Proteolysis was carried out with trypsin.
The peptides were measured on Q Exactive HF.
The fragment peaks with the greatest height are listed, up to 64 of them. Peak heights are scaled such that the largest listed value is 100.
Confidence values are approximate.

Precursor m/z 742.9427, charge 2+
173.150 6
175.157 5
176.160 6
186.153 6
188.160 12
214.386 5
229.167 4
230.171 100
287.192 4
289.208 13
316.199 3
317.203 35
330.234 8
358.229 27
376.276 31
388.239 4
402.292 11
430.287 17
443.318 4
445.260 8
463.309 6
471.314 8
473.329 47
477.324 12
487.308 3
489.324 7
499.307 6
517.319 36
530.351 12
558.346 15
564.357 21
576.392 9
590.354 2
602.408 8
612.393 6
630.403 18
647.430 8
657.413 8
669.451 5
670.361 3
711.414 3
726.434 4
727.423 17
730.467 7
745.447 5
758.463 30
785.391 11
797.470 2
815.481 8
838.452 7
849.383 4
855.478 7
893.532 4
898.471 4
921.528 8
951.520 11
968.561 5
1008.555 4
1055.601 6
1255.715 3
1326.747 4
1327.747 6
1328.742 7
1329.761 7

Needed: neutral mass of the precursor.
Mass (neutral) 1483.871 Da, computed as (m/z − 1.00728) × 2.

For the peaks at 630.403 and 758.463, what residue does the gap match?
Between the peaks lies a gap of 128.060, matching glutamine (Q), for which the residue mass is 128.059.

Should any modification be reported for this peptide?
Yes. To report: a TMT 6/10/11-plex tag on the N-terminus and a TMT 6/10/11-plex tag on K9.

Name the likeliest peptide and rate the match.
[+229.1629]-SLSLQYSTK[+229.1629]
Reliability: very high, 99%

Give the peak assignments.
230.171	cleaved tag
289.208	a1
317.203	b1
376.276	y1
402.292	a2
430.287	b2
477.324	y2
489.324	a3
499.307	b3-H2O
517.319	b3
564.357	y3
602.408	a4
612.393	b4-H2O
630.403	b4
727.423	y4
730.467	a5
758.463	b5
838.452	y5-NH3
855.478	y5
893.532	a6
921.528	b6
968.561	y6
1008.555	b7
1055.601	y7
Likely interfering peptide: [+229.1629]-GTGIVSAPVPK[+229.1629] (2+), giving b2 388.239, b3 445.260, y2 473.329, b4 558.346, b5 657.413, y4 669.451, b7 815.481